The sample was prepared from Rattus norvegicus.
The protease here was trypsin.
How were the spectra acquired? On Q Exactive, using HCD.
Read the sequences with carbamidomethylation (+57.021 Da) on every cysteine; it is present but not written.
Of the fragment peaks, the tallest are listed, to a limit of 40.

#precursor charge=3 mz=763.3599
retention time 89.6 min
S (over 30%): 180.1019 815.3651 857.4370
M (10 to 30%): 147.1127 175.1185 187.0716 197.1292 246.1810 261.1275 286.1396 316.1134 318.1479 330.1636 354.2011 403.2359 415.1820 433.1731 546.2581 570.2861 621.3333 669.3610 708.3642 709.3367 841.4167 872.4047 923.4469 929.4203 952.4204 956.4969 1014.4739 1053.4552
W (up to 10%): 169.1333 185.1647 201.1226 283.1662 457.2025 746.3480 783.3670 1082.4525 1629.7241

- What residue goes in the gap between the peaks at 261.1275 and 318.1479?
  The observed gap, 57.0204, agrees with the residue mass of glycine (G), 57.0215.

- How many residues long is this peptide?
  Peptide length = 21 residues.

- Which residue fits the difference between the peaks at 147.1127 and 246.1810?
  The match is valine (V): gap 99.0683, residue mass 99.0684.

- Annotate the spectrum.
  y1 = 147.11, y2 = 246.18, y7 = 815.37, y8 = 952.42, y9 = 1053.46, y13^2 = 709.34, y15 = 1629.72, y17^2 = 929.42, y19^2 = 1014.47, b2 = 261.13, b3 = 318.15, b5 = 546.26, b2-64 = 197.13, internal GLD = 286.14, internal M[Oxidation]GLD = 433.17

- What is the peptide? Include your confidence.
  IM[Oxidation]GLDLPDGGHLTHGYM[Oxidation]SDVK (near certain)

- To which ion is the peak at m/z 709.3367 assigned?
  The ion at m/z 709.3367 is y13^2, corresponding to the last 13 residues (GGHLTHGYMSDVK), charge 2+.

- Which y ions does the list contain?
  y1, y2, y7, y8, y9, y13, y15, y17 and y19.

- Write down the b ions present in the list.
  b2, b3 and b5.